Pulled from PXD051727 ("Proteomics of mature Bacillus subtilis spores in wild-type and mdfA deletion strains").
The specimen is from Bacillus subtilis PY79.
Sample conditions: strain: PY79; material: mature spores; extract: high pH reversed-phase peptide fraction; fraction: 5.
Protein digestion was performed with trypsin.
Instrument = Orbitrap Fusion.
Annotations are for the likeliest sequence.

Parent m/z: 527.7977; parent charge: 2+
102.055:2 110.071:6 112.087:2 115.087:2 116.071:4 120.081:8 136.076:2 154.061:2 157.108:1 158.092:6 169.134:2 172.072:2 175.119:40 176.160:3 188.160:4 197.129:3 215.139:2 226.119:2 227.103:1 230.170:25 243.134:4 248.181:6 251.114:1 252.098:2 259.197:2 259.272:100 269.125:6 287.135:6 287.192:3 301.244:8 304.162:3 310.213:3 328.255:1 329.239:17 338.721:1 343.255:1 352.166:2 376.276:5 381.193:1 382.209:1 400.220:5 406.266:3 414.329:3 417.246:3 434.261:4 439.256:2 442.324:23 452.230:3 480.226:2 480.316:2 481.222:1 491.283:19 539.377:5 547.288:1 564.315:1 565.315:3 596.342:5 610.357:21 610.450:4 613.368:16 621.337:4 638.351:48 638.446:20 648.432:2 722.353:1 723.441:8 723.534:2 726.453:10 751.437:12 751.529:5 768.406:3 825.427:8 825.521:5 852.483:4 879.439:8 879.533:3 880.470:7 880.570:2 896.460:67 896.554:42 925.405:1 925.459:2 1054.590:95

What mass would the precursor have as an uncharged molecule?
The neutral mass is 1053.581 Da, from (m/z − 1.00728) × 2.

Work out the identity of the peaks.
mz,ion
175.119,y1 +R
304.162,y2 +E
417.246,y3 +I
564.315,y4 +F
621.337,y5 +G
768.406,y6 +F
287.192,b1 +[TMT6plex]-G
434.261,b2 +F
491.283,b3 +G
638.351,b4 +F
751.437,b5 +I
880.470,b6 +E
157.108,y1-H2O
158.092,y1-NH3
287.135,y2-NH3
400.220,y3-NH3
547.288,y4-NH3
259.197,a1
406.266,a2
610.357,a4
723.441,a5
852.483,a6
1054.590,prec
352.166,int FGF
102.055,Imm-E
112.087,Imm-R-NH3
120.081,Imm-F
230.170,intact tag

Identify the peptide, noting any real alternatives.
[TMT6plex]-GFGFIER
Match probability: 99%
Probable second peptide in the scan: [TMT6plex]-VIPVIER [z=2] - b2 442.324, b3 539.377, y5 613.368, b4 638.446, y6 726.453, b5 751.529, b6 880.570